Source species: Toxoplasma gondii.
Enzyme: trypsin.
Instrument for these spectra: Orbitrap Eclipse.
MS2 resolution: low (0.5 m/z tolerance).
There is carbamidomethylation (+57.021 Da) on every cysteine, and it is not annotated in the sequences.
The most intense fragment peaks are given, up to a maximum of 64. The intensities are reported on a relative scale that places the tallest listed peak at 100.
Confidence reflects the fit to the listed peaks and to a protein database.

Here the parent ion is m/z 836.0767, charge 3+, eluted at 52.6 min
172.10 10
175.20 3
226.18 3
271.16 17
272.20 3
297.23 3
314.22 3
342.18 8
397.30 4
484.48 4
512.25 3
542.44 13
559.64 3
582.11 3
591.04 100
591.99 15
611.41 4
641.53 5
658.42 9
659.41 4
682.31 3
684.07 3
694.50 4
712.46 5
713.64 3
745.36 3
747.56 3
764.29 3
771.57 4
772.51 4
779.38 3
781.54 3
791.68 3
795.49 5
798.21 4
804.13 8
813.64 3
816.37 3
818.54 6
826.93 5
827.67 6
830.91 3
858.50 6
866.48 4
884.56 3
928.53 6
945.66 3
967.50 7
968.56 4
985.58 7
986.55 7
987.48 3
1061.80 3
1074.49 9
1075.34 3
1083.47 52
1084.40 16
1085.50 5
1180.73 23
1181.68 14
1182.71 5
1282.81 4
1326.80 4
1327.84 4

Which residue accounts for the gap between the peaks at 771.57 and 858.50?
gap=86.93; residue=serine (S); residue mass=87.03

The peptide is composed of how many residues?
26 amino acid residues.

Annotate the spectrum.
- y1, 175.20
- y7, 658.42
- y8, 771.57
- y9, 858.50
- y10, 986.55
- y11²⁺, 542.44
- y12, 1180.73
- y12²⁺, 591.04
- y17²⁺, 827.67
- b2, 172.10
- b3, 271.16
- b4, 342.18
- b14, 1326.80
- b15²⁺, 712.46
- a4, 314.22
- y22-NH3²⁺ or y22-H2O²⁺, 1074.49
- y11 or y22²⁺, 1083.47
- y7 isotope, 659.41
- y10 isotope, 987.48
- y12 isotope, 1181.68
- b14 isotope, 1327.84

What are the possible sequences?
GNVAPPSDDVTTATPPQSIGNSAGPR
Match confidence: 0.99